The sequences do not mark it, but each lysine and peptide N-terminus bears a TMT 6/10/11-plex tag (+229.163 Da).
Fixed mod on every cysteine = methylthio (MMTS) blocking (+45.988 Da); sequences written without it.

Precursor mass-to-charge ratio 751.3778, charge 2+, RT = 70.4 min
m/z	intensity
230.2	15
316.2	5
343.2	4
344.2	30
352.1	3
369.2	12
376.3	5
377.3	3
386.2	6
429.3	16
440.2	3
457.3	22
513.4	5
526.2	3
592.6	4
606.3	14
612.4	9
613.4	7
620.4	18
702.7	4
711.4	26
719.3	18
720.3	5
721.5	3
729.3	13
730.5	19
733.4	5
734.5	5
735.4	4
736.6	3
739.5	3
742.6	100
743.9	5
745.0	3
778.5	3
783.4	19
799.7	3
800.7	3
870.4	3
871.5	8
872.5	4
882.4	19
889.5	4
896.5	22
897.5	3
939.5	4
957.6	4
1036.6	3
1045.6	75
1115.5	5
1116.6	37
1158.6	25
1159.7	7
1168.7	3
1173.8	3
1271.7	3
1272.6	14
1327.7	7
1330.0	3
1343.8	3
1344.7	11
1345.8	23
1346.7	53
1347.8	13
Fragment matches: 316.2 (a1) | 344.2 (b1) | 369.2 (y3-NH3) | 386.2 (y3) | 429.3 (a2) | 457.3 (y4 or b2) | 606.3 (y5) | 620.4 (b3) | 719.3 (y6) | 720.3 (y6 isotope) | 742.6 (prec-H2O^2) | 783.4 (b4) | 882.4 (y7) | 896.5 (b5) | 897.5 (b5 isotope) | 1045.6 (y8 or b6) | 1116.6 (b7) | 1158.6 (y9) | 1159.7 (y9 isotope) | 1327.7 (b9)
Plausible peptides:
  NIYYLCAPNR	0.99
PTMs: only the fixed ones; Elemental formula: C64[13C]4H105N16[15N]O17S2; Theoretical neutral mass: 1500.7420 Da; Precursor mass error: -0.7 ppm; Protein match: Heat shock protein 75 kDa, mitochondrial (TRAP1, Q12931); Neutral mass: 1500.741 Da; Residues whose order the peaks leave open: I2-Y3, C6-A7, P8-N9

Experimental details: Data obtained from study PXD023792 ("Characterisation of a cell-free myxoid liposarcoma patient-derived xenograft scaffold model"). This sample is of Homo sapiens origin. The study builds a cell-free 3D model of myxoid liposarcoma by decellularising patient-derived xenograft tumours grown in nude mice. Mass spectrometry characterised the protein composition of the scaffolds (four replicates), which were then repopulated with sarcoma cells with or without FUS::DDIT3 expression and studied by RNA sequencing. Sample conditions: material: decellularised tumour scaffold; clinical group: myxoid liposarcoma. Cleavage enzyme: trypsin. Note that the data were acquired on Orbitrap Fusion with CID fragmentation. Low-resolution MS/MS; allow 0.5 m/z on fragment masses.